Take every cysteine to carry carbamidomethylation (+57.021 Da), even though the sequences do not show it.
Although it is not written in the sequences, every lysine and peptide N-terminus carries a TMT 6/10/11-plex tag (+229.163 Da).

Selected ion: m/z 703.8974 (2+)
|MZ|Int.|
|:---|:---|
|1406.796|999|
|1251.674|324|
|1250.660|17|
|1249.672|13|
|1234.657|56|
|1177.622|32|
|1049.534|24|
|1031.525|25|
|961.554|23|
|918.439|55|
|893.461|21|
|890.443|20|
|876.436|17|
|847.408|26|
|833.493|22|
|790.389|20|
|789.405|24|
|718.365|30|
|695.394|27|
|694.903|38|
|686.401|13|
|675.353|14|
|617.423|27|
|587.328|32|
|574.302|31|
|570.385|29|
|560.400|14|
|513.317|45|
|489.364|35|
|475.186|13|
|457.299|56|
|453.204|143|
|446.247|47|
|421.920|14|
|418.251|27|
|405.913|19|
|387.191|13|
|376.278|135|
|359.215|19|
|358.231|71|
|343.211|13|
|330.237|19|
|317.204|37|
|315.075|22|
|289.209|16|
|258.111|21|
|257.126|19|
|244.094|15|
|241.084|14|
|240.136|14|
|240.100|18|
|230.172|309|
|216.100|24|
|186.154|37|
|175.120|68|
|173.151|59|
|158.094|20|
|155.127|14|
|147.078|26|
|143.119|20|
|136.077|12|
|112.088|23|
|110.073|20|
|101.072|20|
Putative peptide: SEQESGALK
Conf.: firm, 99%
Chemical formula: C54[13C]8H105N13[15N]2O21
Theoretical neutral mass: 1405.7819 Da
Precursor mass error: -1.1 ppm
Neutral mass: 1405.780 Da
Stretches of unproven order: E4-S5
Peak identities: p at 1406.796, intact tag at 230.172, y1 at 376.278, b7 at 918.439, b2 at 446.247, p-H2O^2 at 694.903, b1 at 317.204, y2 at 489.364, b3 at 574.302, y4 at 617.423, a2 at 418.251, p-NH3^2 at 695.394, b6 at 847.408, b8 at 1031.525, y7 at 961.554, y6 at 833.493, b5 at 790.389, immonium Q at 101.072, a7 at 890.443, a1 at 289.209, y3 at 560.400

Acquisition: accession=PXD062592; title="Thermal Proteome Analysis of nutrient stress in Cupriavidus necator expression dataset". The specimen is from Cupriavidus necator H16. Sample details: strain: H16; material: cells. Digestion: trypsin. Analysis was carried out on Q Exactive. These are deconvoluted peaks, so an ion of higher charge, the precursor included, can appear at its 1+ m/z.